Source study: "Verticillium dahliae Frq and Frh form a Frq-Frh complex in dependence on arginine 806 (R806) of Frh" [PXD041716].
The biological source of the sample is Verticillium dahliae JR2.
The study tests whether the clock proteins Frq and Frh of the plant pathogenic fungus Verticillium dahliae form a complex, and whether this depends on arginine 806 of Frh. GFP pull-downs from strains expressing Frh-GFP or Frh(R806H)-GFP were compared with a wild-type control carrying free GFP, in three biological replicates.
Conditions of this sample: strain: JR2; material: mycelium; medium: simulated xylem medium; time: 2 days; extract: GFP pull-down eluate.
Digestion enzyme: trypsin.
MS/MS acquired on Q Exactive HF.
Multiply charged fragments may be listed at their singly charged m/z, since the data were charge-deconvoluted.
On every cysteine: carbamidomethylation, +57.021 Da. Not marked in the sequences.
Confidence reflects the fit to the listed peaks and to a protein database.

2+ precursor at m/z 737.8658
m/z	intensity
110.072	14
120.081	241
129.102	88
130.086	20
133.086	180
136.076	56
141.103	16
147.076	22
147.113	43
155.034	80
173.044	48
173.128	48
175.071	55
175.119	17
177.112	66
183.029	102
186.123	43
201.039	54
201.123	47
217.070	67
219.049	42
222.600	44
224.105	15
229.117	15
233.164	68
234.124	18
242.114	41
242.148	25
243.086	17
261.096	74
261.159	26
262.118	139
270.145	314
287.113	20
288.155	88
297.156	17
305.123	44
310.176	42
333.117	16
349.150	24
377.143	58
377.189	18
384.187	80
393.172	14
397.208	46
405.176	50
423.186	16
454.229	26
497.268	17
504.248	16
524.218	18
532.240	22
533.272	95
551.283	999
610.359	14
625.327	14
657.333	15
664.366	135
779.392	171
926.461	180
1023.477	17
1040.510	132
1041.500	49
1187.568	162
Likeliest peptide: SSIFNFDIPGSYK
Chance of being right: 0.99
Mass error: +2.1 ppm
Matched intensity: 73%
Cleavages seen: 11 of 12
From protein: Uncharacterized protein (BJF96_g1125, A0A2J8F6R5)
Location: 241-253
Taxon: Verticillium dahliae
Peptide ends: one end was not made by the enzyme
Assigned peaks: 120.081 is Imm-F, 129.102 is y1-18, 130.086 is y1-17, 136.076 is Imm-Y, 147.076 is a2, 147.113 is y1, 173.128 is internal-SI-28, 175.071 is b2, 201.123 is internal-SI, 229.117 is internal-DI, 233.164 is internal-IF-28, 234.124 is internal-FN-28, 242.114 is internal-PGS, 261.159 is internal-IF, 262.118 is internal-FN, 270.145 is b3-18, 288.155 is b3, 310.176 is y2, 377.143 is internal-NFD, 397.208 is y3, 405.176 is internal-PGSY, 454.229 is y4, 532.240 is b5-17, 533.272 is y5-18, 551.283 is y5, 664.366 is y6, 779.392 is y7, 926.461 is y8, 1023.477 is y9-17, 1040.510 is y9, 1187.568 is y10